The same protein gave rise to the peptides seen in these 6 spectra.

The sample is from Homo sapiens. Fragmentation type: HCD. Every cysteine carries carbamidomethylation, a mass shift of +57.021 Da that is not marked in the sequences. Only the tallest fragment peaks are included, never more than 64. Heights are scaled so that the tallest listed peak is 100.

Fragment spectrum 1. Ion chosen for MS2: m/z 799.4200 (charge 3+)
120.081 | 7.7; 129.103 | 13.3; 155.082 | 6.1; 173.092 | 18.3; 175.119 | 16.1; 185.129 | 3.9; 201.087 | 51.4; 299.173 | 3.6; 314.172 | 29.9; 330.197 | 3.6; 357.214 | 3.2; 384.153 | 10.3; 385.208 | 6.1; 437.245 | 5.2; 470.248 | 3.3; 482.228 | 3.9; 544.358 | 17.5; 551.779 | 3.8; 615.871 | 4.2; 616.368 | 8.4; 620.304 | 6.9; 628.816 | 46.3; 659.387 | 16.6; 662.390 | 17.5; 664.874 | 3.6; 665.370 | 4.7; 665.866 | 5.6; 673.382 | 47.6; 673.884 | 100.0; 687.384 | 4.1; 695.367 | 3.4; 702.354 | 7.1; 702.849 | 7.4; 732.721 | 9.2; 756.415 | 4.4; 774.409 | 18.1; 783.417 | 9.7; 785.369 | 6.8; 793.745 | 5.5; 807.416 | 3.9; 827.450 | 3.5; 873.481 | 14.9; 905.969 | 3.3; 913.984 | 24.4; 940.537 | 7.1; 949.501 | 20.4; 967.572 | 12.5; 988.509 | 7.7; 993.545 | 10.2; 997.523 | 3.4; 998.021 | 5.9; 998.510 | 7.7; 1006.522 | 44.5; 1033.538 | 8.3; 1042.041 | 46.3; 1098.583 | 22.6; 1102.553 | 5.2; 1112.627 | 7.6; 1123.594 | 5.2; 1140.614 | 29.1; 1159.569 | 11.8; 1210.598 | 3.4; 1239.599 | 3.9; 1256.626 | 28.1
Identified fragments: 120.081 immonium F, 155.082 int PG, 173.092 a2, 175.119 y1, 185.129 int LA, 201.087 b2, 299.173 int LAN, 314.172 b3, 330.197 y5²⁺, 357.214 a4, 384.153 int PGND, 385.208 b4, 437.245 y7²⁺, 482.228 b5-NH3, 544.358 y4, 551.779 y9²⁺, 620.304 y11-NH3²⁺, 628.816 y11²⁺, 659.387 y5, 702.354 y12²⁺, 732.721 y20³⁺, 774.409 y6, 783.417 b8, 793.745 prec-NH3³⁺, 807.416 y14²⁺, 873.481 y7, 913.984 y16²⁺, 949.501 y17²⁺, 988.509 y8, 993.545 b10, 997.523 y18-H2O²⁺, 998.021 y18-H2O²⁺ M+1, 1006.522 y18²⁺, 1042.041 y19²⁺, 1098.583 y20²⁺, 1102.553 y9, 1112.627 a11, 1123.594 b11-NH3, 1140.614 b11, 1159.569 y10, 1239.599 y11-NH3, 1256.626 y11
Possible sequences:
#1 AELANAGRPLFPGNDVDDQLKR [almost certain, 99%]

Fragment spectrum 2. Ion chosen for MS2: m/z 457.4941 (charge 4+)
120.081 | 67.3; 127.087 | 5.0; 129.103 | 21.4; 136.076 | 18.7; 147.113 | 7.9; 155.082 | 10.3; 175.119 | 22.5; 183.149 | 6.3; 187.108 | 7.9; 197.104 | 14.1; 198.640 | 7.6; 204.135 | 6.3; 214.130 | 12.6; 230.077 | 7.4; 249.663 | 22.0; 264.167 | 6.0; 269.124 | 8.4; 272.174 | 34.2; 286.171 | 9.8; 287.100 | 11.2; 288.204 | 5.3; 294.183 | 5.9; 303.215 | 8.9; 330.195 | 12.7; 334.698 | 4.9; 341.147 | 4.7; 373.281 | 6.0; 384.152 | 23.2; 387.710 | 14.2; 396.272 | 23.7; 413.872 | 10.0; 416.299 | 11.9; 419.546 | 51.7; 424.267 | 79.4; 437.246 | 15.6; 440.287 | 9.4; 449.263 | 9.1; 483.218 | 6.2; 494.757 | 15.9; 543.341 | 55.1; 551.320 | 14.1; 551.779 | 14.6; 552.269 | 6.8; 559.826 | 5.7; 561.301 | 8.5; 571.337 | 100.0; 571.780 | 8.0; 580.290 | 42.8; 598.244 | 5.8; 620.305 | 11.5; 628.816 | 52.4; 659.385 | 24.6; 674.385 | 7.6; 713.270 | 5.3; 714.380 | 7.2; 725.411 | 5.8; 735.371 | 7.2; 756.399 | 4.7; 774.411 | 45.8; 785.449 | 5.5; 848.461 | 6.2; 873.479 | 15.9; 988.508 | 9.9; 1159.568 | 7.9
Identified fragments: 120.081 immonium F, 127.087 int PG-CO, 155.082 int PG, 175.119 y1, 197.104 b2-NH3, 214.130 b2, 230.077 int ND, 264.167 y4-NH3²⁺, 269.124 int PGN, 286.171 b5²⁺, 287.100 int GND, 303.215 y2, 330.195 y5²⁺, 334.698 b6²⁺, 384.152 int PGND, 387.710 y6²⁺, 396.272 a4, 416.299 y3, 419.546 y11³⁺, 424.267 b4, 437.246 y7²⁺, 483.218 int PGNDV, 494.757 y8²⁺, 543.341 a5, 551.779 y9²⁺, 571.337 b5, 571.780 y10-NH3²⁺, 580.290 y10²⁺, 598.244 int PGNDVD, 620.305 y11-NH3²⁺, 628.816 y11²⁺, 659.385 y5, 725.411 b7, 756.399 y6-H2O, 774.411 y6, 873.479 y7, 988.508 y8, 1159.568 y10
Possible sequences:
#1 GRPLFPGNDVDDQLKR [almost certain, 99%]

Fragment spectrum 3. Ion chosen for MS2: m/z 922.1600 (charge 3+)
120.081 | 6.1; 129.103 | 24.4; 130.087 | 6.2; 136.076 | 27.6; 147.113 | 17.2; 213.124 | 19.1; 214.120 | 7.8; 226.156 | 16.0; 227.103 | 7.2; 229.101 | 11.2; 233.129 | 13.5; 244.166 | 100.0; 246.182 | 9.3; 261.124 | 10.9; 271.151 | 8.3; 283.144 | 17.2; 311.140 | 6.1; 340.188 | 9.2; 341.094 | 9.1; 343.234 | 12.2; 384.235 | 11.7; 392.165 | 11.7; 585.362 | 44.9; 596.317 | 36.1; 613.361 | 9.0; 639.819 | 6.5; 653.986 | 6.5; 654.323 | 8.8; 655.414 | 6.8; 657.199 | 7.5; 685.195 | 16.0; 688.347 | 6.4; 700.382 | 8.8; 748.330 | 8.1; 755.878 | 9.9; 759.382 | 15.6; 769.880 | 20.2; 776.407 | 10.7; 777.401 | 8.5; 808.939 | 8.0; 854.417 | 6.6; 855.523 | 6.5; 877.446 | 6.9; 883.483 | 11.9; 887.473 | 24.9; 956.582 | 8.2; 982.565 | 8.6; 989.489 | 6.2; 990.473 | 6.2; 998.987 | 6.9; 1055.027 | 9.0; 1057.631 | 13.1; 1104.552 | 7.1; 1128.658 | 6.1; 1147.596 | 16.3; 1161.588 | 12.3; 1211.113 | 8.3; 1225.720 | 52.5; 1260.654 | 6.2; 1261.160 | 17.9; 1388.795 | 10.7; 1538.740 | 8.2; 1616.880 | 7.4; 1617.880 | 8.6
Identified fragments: 129.103 y1-H2O, 130.087 y1-NH3, 136.076 immonium Y, 147.113 y1, 226.156 y2-H2O, 244.166 y2, 343.234 y3, 392.165 int YPM, 613.361 y12²⁺, 655.414 y6, 808.939 y15²⁺, 854.417 b14²⁺, 855.523 y8, 956.582 y9, 990.473 b17-NH3²⁺, 998.987 b17²⁺, 1057.631 y10, 1128.658 y11, 1225.720 y12, 1261.160 b22²⁺, 1388.795 y13, 1616.880 y15, 1617.880 y15 M+1
Possible sequences:
#1 [Acetyl]-TKLPDYKPYPMYPATTSLVNVVPK [almost certain, 98%]

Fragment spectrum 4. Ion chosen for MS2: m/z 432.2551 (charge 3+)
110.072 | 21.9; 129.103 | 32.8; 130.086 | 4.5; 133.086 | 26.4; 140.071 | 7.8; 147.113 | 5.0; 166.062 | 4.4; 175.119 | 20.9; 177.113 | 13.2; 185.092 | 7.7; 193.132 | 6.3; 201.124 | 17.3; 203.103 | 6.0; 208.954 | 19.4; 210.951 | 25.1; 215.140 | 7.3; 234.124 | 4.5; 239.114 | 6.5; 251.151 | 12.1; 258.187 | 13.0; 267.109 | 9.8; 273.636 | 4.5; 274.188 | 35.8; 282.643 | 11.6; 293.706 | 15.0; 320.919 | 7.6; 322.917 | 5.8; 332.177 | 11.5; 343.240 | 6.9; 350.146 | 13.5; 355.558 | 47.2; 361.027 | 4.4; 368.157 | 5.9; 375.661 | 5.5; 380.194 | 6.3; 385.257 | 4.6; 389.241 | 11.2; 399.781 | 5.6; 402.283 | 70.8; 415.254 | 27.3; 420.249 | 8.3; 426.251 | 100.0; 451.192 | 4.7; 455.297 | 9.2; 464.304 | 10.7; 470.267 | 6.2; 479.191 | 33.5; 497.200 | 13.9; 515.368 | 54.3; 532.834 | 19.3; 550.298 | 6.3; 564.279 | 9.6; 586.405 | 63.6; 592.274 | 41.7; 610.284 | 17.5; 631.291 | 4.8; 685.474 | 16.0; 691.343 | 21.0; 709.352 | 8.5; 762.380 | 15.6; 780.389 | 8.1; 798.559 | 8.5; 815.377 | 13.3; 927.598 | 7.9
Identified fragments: 110.072 immonium H, 193.132 y3-NH3²⁺, 203.103 a2, 239.114 int TH, 258.187 y4²⁺, 267.109 int HE, 274.188 y2, 293.706 y5²⁺, 343.240 y6²⁺, 350.146 b3-H2O, 355.558 y9³⁺, 368.157 b3, 380.194 int HEI, 385.257 y3-NH3, 389.241 y10³⁺, 399.781 y7²⁺, 402.283 y3, 426.251 prec-H2O³⁺, 455.297 y8-H2O²⁺, 464.304 y8²⁺, 479.191 b4-H2O, 497.200 b4, 515.368 y4, 532.834 y9²⁺, 586.405 y5, 592.274 b5-H2O, 610.284 b5, 685.474 y6, 691.343 b6-H2O, 709.352 b6, 762.380 b7-H2O, 780.389 b7, 798.559 y7, 927.598 y8
Possible sequences:
#1 ETHEIVALKRV [almost certain, 99%]

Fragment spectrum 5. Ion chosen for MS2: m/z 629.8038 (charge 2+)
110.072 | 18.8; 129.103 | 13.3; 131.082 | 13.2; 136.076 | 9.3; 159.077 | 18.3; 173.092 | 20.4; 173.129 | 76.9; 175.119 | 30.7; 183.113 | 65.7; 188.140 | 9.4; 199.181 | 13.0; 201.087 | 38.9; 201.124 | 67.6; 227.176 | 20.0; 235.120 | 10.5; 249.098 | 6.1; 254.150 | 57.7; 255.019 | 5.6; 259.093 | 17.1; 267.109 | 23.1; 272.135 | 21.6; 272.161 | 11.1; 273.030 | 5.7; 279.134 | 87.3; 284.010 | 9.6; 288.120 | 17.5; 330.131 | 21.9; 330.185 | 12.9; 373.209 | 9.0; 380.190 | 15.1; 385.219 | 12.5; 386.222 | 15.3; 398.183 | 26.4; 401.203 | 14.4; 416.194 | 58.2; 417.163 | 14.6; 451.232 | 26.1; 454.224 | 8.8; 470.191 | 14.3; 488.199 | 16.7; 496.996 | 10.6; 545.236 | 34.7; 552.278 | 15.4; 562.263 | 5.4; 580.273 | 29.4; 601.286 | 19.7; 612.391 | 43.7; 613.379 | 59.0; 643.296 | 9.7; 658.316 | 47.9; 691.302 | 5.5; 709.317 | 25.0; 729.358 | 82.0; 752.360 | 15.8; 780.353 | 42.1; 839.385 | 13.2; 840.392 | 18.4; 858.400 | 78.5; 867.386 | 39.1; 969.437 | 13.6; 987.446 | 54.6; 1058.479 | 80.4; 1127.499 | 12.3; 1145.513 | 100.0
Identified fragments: 110.072 immonium H, 131.082 int SA-CO, 136.076 immonium Y, 159.077 int SA, 173.092 int AE-CO, 173.129 a2, 183.113 b2-H2O, 201.087 int AE, 201.124 b2, 235.120 int HP, 254.150 b3-H2O, 259.093 int EE, 267.109 int Q[Deamidated]H, 272.161 b3, 279.134 y2, 288.120 int SAE, 330.131 int AEE, 373.209 a4, 380.190 int LQ[Deamidated]H, 398.183 y3-H2O, 401.203 b4, 416.194 y3, 417.163 int SAEE, 451.232 int ALQ[Deamidated]H, 545.236 y4, 601.286 b6, 658.316 y5, 729.358 y6, 840.392 y7-H2O, 858.400 y7, 969.437 y8-H2O, 987.446 y8, 1058.479 y9, 1127.499 y10-H2O, 1145.513 y10
Possible sequences:
#1 ISAEEALQ[Deamidated]HPY [almost certain, 99%]

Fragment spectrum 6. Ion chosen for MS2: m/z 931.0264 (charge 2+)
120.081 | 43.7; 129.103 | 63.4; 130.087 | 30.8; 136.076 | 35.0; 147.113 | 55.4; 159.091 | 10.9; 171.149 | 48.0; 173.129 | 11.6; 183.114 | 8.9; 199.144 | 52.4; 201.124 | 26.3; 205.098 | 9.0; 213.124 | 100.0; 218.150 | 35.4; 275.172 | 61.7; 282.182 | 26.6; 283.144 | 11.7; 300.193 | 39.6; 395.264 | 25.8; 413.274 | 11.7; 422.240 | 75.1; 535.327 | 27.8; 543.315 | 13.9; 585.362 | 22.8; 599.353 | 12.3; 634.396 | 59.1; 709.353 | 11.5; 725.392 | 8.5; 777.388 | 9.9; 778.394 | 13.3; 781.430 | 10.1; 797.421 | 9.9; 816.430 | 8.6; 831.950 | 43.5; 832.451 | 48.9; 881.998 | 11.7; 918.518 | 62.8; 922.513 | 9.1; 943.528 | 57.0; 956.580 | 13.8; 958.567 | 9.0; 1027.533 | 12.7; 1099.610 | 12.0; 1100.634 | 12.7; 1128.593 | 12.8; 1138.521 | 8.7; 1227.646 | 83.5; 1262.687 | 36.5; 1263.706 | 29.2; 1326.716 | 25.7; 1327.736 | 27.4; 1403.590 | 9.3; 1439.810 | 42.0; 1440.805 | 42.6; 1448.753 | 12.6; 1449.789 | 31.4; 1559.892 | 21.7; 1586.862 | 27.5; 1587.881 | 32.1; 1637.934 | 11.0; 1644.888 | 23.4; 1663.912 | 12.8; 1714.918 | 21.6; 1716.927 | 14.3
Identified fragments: 120.081 immonium F, 129.103 y1-H2O, 130.087 y1-NH3, 136.076 immonium Y, 147.113 y1, 159.091 immonium W, 171.149 a2, 199.144 b2, 201.124 y2-NH3, 205.098 int FG, 218.150 y2, 275.172 y3, 282.182 b3-H2O, 300.193 b3, 395.264 b4-H2O, 413.274 b4, 422.240 y4, 535.327 y5, 599.353 b5, 634.396 y6, 781.430 y13²⁺, 831.950 y14²⁺, 832.451 y14²⁺ M+1, 918.518 b7, 922.513 prec-NH3²⁺, 943.528 y9, 1099.610 y10, 1227.646 b10, 1262.687 y11, 1326.716 b11, 1439.810 b12, 1440.805 b12 M+1, 1448.753 y12, 1586.862 b13, 1644.888 y14-H2O, 1714.918 b15
Possible sequences:
#1 VVTLWYRPPDVLFGAK [almost certain, 99%]

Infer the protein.
Cyclin-dependent kinase 5 (CDK5, Q00535).

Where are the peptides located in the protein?
ETHEIVALKRV (25-35), VVTLWYRPPDVLFGAK (162-177), AELANAGRPLFPGNDVDDQLKR (193-214), GRPLFPGNDVDDQLKR (199-214), TKLPDYKPYPMYPATTSLVNVVPK (231-254), ISAEEALQHPY (275-285).

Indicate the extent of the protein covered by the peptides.
covered=84; length=292 residues; coverage=29%